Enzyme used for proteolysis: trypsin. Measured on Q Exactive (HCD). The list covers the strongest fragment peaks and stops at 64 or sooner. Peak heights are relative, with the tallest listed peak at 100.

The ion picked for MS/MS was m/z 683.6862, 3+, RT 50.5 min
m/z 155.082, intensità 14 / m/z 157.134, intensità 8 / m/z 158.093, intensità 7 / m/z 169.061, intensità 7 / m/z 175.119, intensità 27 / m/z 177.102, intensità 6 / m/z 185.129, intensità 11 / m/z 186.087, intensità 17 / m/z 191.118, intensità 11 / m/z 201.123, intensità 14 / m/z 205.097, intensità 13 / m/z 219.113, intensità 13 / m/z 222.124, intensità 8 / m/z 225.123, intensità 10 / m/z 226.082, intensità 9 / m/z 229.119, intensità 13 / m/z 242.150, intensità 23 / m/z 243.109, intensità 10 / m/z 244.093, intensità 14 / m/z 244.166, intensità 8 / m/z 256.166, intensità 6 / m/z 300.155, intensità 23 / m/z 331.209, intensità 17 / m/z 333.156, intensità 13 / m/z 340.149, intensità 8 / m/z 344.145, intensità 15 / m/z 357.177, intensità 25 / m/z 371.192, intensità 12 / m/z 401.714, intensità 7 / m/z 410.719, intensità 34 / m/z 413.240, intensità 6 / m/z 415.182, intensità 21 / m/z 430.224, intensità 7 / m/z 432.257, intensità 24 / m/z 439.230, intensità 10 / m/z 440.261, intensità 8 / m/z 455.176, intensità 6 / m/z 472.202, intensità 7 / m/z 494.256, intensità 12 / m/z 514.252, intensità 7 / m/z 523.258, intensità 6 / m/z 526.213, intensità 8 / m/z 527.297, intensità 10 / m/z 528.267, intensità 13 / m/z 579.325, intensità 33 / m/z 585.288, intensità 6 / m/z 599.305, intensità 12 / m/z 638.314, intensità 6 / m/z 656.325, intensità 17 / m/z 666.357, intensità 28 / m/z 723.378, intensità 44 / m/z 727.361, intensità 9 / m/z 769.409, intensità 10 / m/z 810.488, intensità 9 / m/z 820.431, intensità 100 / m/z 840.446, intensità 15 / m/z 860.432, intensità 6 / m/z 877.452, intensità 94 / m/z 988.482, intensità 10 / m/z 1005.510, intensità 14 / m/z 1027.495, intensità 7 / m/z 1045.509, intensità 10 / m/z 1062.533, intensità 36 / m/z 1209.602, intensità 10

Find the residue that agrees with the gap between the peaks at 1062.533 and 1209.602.
The step is 147.069; phenylalanine (F) has residue mass 147.068 and matches it.

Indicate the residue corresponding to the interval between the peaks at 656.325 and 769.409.
The spacing comes out at 113.084. That corresponds to leucine or isoleucine (L/I), residue mass 113.084.

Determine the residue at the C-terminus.
R, that is, arginine.

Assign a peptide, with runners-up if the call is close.
LQDLDALAFGQGPGSFTGVR - high

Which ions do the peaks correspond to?
820.431: y8 | 877.452: y9 | 723.378: y7 | 1062.533: y11 | 410.719: y8 2+ | 579.325: y5 | 666.357: y6 | 175.119: y1 | 357.177: b3 | 432.257: y4 | 300.155: internal-LDA | 242.150: b2 | 415.182: internal-DLDA | 186.087: internal-GQ | 331.209: y3 | 656.325: b6 | 344.145: internal-DLD | 840.446: b8 | 244.093: internal-QD | 201.123: internal-DL-CO | 155.082: internal-GP | 1005.510: y10 | 229.119: internal-DL | 205.097: internal-FG | 219.113: internal-AF | 333.156: internal-FGQ | 494.256: y10-H2O 2+ | 371.192: internal-DALA | 191.118: internal-AF-CO | 185.129: internal-AL | 439.230: y9 2+ | 243.109: internal-GQG | 1045.509: y11-NH3 | 1209.602: y12 | 988.482: y10-NH3 | 225.123: b2-NH3 | 769.409: b7 | 340.149: b3-NH3 | 157.134: internal-AL-CO | 401.714: y8-H2O 2+ | 472.202: internal-QDLD | 430.224: y9-H2O 2+ | 158.093: y1-NH3 | 523.258: y11-NH3 2+ | 860.432: y9-NH3 | 177.102: internal-FG-CO | 256.166: internal-ALA | 638.314: b6-H2O | 413.240: internal-LDAL | 585.288: b5

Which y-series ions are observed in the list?
y1, y3, y4, y5, y6, y7, y8, y9, y10, y11 and y12.

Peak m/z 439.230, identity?
That peak, m/z 439.230, is y9 2+: the last 9 residues (GPGSFTGVR), charge 2+.

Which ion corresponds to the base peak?
The ion at m/z 820.431 is y8, corresponding to the last 8 residues (PGSFTGVR), charge 1+.